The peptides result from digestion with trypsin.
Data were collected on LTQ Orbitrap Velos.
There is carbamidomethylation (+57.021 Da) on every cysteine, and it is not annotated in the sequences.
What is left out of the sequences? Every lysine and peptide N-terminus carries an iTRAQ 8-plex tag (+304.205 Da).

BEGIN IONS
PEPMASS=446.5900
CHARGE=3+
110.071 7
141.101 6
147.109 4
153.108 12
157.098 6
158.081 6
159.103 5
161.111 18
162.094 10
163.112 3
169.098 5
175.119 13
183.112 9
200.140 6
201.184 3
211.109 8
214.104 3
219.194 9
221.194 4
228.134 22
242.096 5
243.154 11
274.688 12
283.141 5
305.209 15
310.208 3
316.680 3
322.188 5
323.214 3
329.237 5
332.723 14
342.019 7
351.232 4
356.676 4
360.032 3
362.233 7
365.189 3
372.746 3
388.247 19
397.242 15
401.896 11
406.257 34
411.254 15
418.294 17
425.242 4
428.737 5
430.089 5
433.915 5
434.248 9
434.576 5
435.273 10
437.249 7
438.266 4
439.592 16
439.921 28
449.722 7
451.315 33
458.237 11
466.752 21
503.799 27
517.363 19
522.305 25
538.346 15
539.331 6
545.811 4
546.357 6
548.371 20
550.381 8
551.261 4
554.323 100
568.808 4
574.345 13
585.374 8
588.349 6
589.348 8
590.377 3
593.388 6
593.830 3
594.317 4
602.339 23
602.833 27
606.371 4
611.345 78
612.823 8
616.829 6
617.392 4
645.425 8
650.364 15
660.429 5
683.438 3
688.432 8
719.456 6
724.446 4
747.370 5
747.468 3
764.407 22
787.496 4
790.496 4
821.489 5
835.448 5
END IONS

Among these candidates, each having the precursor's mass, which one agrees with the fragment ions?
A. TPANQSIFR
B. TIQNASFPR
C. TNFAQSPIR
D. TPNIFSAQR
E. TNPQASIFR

A

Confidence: 99%
Fragment matches: 406.257 b1; 522.305 y4; 764.407 y6; 466.752 y8++; 650.364 y5; 175.119 y1; 458.237 y8-NH3++; 435.273 y3; 546.357 a3; 322.188 y2; 835.448 y7; 316.680 y5-H2O++